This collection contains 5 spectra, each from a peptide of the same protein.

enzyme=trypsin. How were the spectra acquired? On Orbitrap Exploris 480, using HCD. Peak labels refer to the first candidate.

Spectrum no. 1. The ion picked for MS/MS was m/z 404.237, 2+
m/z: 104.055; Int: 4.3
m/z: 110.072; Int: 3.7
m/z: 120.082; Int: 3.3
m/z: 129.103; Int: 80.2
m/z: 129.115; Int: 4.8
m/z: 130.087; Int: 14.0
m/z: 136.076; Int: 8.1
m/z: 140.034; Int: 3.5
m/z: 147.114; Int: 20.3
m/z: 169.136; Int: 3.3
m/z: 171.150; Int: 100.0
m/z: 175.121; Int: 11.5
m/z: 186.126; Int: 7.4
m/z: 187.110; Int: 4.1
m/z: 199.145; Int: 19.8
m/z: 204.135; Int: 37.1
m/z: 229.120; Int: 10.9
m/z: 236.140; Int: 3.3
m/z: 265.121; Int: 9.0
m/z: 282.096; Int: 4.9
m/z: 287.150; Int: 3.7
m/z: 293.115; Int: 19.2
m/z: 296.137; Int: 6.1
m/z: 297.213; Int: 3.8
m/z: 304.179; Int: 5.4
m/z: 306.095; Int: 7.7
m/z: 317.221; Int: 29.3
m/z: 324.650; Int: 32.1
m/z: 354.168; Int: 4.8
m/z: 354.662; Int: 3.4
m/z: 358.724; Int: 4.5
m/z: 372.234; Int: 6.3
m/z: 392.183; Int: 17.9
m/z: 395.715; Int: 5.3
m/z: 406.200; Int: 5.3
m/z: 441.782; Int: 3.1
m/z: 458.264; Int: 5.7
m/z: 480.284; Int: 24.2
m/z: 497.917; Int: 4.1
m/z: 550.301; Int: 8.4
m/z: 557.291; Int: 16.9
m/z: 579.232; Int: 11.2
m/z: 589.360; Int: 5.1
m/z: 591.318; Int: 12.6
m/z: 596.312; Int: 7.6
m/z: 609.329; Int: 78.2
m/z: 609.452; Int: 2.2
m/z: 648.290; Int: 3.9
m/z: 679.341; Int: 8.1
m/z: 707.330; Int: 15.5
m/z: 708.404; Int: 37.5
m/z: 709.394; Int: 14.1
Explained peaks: {"129.10": "y1-H2O", "130.09": "y1-NH3", "136.08": "imm Y", "147.11": "y1", "171.15": "a2", "186.13": "y2-H2O", "187.11": "y2-NH3", "199.15": "b2", "204.14": "y2", "229.12": "int(VE)", "265.12": "int(EY-CO)", "293.12": "int(EY)", "317.22": "y3", "392.18": "int(VEY)", "406.20": "int(EYI)", "480.28": "y4", "591.32": "y5-H2O", "609.33": "y5", "708.40": "y6"}
Peptide: VVEYIGK
Certainty: 0.99

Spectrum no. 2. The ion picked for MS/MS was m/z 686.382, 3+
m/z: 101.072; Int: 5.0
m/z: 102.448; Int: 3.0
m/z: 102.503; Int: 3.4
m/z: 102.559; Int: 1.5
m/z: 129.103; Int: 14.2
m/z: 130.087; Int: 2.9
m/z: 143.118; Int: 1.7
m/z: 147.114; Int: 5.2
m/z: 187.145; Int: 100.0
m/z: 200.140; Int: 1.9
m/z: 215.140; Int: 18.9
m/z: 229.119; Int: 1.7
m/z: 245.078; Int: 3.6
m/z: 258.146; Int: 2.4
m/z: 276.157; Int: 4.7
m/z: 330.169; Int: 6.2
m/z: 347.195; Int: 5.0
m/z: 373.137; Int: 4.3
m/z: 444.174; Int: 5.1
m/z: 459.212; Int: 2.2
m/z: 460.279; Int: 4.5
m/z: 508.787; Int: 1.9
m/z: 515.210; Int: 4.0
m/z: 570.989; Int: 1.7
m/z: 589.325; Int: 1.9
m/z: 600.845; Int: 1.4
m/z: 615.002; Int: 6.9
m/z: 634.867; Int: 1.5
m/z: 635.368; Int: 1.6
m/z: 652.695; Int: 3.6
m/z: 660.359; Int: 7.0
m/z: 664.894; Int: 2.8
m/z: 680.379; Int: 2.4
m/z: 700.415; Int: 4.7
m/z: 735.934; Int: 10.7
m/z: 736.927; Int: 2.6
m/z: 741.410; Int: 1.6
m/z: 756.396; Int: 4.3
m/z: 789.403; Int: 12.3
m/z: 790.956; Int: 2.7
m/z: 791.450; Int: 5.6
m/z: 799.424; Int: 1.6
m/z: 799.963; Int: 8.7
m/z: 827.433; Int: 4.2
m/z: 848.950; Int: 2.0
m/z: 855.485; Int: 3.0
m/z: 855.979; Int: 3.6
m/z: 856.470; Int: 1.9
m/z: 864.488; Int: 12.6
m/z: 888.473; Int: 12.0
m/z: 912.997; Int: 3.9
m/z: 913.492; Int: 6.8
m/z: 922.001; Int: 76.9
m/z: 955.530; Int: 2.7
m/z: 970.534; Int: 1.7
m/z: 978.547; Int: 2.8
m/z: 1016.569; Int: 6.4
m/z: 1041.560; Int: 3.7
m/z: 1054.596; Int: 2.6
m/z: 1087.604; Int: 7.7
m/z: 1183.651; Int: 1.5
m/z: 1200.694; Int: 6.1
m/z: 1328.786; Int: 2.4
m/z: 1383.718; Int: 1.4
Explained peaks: {"101.07": "imm Q", "129.10": "y1-H2O", "130.09": "y1-NH3", "147.11": "y1", "187.15": "a2", "200.14": "int(AK)", "215.14": "b2", "229.12": "int(ID)", "245.08": "int(DE)", "258.15": "y2-H2O", "276.16": "y2", "330.17": "b3", "347.20": "y3", "373.14": "int(DEQ)", "444.17": "int(DEQA)", "459.21": "b4", "460.28": "y4", "508.79": "y9^2+", "589.33": "y5", "600.85": "y11^2+", "615.00": "y17^3+", "634.87": "b12^2+", "635.37": "b12^2+ isotope", "652.70": "y18^3+", "660.36": "y6", "664.89": "y12^2+", "680.38": "precursor-H2O^3+", "700.42": "y13^2+", "735.93": "y14^2+", "789.40": "y7", "790.96": "y15-H2O^2+", "791.45": "y15-NH3^2+", "799.42": "b15^2+", "799.96": "y15^2+", "855.49": "y16-H2O^2+", "855.98": "b16^2+", "864.49": "y16^2+", "888.47": "y8", "913.00": "y17-H2O^2+", "913.49": "y17-NH3^2+", "922.00": "y17^2+", "970.53": "b9", "978.55": "y18^2+", "1016.57": "y9", "1041.56": "b10", "1087.60": "y10", "1183.65": "y11-NH3", "1200.69": "y11", "1328.79": "y12"}
Peptide: TIDEQAAKLAKVEAELAEK
Certainty: 0.99

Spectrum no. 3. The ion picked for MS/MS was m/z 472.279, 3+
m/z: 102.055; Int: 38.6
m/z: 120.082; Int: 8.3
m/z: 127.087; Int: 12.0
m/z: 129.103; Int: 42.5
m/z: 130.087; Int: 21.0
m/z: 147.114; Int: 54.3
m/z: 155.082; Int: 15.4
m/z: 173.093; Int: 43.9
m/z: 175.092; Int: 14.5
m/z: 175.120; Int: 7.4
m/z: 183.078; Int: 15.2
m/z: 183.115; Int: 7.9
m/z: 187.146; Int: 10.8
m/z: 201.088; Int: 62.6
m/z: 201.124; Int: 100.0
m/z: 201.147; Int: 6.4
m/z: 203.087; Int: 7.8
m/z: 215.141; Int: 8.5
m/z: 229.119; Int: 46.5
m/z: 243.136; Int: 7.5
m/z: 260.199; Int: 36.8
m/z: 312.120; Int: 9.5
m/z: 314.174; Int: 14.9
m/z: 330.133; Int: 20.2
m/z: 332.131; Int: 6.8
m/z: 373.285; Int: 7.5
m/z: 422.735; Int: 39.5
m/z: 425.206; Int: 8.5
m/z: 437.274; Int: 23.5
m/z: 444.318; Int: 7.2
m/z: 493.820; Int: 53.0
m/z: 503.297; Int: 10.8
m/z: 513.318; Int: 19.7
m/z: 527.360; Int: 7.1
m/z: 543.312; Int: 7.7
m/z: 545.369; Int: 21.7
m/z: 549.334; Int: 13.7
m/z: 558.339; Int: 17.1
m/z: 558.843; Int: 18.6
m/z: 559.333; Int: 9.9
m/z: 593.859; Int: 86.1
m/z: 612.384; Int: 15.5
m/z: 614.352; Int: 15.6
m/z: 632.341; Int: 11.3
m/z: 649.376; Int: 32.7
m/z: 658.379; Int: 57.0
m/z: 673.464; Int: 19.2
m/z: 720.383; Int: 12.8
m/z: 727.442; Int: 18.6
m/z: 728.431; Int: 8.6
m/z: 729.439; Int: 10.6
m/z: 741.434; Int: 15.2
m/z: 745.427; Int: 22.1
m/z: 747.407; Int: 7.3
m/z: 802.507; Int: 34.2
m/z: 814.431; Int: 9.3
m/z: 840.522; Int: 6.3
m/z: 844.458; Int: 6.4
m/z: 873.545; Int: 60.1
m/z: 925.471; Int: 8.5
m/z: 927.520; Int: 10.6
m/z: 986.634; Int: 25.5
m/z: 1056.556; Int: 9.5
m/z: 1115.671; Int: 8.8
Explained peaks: {"102.06": "imm E", "129.10": "y1-H2O", "130.09": "y1-NH3", "147.11": "y1", "155.08": "int(TA-H2O)", "173.09": "int(TA)", "183.08": "int(EA-H2O)", "187.15": "y3^2+", "201.09": "int(EA)", "201.12": "a2", "215.14": "int(EL-CO)", "229.12": "b2", "243.14": "int(EL)", "260.20": "y2", "312.12": "int(EAE-H2O)", "314.17": "int(AEL)", "330.13": "int(EAE)", "373.29": "y3", "437.27": "y8^2+", "444.32": "y4", "493.82": "y9^2+", "527.36": "y5-H2O", "545.37": "y5", "549.33": "y10-H2O^2+", "558.34": "y10^2+", "558.84": "y10^2+ isotope", "593.86": "y11^2+", "649.38": "y12-H2O^2+", "658.38": "y12^2+", "673.46": "y6", "802.51": "y7", "873.55": "y8", "986.63": "y9", "1115.67": "y10"}
Peptide: VEAELAEKTAILK
Certainty: 0.99
Probably co-isolated: AMEVGPLAR, charge 2, m/z 472.26; its peaks: y1 175.12, b2 203.09, b3 332.13, y5 513.32, y6 612.38, y7 741.43

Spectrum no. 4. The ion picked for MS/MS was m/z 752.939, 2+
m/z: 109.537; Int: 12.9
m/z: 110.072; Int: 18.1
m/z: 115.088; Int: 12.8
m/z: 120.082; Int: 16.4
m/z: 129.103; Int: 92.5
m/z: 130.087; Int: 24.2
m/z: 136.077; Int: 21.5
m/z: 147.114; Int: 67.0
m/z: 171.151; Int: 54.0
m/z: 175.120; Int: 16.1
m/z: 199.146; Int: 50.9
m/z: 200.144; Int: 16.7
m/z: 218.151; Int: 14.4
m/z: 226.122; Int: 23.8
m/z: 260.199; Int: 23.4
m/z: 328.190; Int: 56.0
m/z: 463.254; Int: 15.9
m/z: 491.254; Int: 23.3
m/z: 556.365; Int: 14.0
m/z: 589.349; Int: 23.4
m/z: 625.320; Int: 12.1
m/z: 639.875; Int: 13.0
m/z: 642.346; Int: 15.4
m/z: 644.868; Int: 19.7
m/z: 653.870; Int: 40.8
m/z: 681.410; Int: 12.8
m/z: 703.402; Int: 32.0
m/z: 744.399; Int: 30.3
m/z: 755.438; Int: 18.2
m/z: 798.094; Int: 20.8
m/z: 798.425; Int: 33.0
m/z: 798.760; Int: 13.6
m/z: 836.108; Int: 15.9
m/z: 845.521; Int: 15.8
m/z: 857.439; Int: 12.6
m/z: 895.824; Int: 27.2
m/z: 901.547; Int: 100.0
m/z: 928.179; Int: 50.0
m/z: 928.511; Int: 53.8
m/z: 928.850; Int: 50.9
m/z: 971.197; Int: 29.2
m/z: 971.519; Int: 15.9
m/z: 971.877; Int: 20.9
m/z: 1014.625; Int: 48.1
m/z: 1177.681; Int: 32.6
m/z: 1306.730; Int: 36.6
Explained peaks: {"129.10": "y1-H2O", "130.09": "y1-NH3", "136.08": "imm Y", "147.11": "y1", "171.15": "a2", "199.15": "b2", "260.20": "y2", "328.19": "b3", "491.25": "b4", "589.35": "y10^2+", "644.87": "y11-H2O^2+", "653.87": "y11^2+", "703.40": "y12^2+", "901.55": "y8", "1014.63": "y9", "1177.68": "y10", "1306.73": "y11"}
Peptide: VVEYIGKVDELLK
Certainty: 0.99

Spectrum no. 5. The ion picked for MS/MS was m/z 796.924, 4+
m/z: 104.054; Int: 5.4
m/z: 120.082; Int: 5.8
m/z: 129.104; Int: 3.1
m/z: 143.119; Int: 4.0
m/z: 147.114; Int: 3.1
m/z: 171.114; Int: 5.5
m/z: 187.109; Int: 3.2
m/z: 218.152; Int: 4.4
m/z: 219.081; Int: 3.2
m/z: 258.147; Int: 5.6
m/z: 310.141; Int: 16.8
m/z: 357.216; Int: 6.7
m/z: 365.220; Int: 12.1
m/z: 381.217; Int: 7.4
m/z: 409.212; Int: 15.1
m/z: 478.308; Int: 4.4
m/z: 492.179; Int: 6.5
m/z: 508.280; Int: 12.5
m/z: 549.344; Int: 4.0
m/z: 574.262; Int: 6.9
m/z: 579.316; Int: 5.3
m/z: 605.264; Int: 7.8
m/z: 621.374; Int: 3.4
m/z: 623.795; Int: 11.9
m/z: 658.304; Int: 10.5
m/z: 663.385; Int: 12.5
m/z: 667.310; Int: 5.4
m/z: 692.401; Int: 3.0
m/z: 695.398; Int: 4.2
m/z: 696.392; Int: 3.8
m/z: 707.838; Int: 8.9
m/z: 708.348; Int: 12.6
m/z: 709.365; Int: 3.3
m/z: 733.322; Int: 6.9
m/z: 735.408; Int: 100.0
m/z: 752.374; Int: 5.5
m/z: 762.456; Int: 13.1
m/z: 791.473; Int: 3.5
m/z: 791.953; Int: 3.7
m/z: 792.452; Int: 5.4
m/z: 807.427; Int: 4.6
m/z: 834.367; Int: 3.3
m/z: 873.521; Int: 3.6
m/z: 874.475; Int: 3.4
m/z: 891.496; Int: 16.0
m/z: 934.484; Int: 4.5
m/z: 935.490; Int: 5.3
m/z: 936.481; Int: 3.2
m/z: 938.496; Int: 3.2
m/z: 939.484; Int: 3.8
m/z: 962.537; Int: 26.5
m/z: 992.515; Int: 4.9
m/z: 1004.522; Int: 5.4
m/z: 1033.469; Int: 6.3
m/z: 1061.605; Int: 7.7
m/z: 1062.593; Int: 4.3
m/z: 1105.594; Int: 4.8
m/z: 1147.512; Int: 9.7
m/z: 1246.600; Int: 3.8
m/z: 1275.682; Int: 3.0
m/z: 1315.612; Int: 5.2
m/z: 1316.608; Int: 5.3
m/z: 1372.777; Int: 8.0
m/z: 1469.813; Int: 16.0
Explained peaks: {"104.05": "imm M", "120.08": "imm F", "129.10": "y1-H2O", "143.12": "int(LG-CO)", "147.11": "y1", "171.11": "int(LG)", "187.11": "int(VS)", "218.15": "y2", "219.08": "b2", "258.15": "int(SVA)", "310.14": "int(PPD)", "357.22": "int(VSVA)", "365.22": "y3", "409.21": "int(PPDV)", "478.31": "y4", "492.18": "b5", "508.28": "int(PPDVV)", "549.34": "y5", "579.32": "int(PPDVVA)", "605.26": "b6", "663.39": "y6", "733.32": "b8", "735.41": "y14^2+", "762.46": "y7", "791.95": "y15^2+", "792.45": "y15^2+ isotope", "834.37": "b9", "874.48": "y8-NH3", "891.50": "y8", "962.54": "y9", "1033.47": "b11", "1061.61": "y10", "1147.51": "b12", "1315.61": "b14-H2O", "1316.61": "b14-H2O isotope", "1469.81": "y14"}
Peptide: MSSGELGATAQNVSVAVLPPDVVAEVNAIFAK
Certainty: 0.99

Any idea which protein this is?
Uncharacterized protein (C3Y92_17685, A0A4P6HQB5, Solidesulfovibrio carbinolicus).

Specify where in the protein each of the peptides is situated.
MSSGELGATAQNVSVAVLPPDVVAEVNAIFAK (67-98), TIDEQAAKLAKVEAELAEK (105-123), VEAELAEKTAILK (116-128), VVEYIGK (163-169), VVEYIGKVDELLK (163-175).

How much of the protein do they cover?
Coverage = 69/229 residues = 30%.